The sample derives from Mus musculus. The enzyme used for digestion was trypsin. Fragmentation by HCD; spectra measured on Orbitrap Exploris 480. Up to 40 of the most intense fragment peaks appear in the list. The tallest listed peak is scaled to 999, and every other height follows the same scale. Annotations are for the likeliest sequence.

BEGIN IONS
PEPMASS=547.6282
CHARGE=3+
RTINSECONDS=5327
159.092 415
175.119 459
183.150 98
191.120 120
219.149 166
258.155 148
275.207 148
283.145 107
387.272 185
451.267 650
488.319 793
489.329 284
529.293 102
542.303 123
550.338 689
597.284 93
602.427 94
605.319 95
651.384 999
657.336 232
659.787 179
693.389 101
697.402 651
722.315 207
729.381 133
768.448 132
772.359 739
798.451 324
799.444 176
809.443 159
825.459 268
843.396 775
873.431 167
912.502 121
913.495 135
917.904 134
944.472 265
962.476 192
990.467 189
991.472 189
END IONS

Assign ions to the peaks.
y1 (175.119); y3 (451.267); y4 (550.338); y5 (697.402); y6 (768.448); y7 (825.459); y8 (912.502); b5 (529.293); b7 (729.381); b9 (873.431); b10 (944.472)

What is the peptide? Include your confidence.
KTGIEEASGAFVYLR
Confidence in the match: very high
Could also be: none

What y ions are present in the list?
y1, y3, y4, y5, y6, y7 and y8.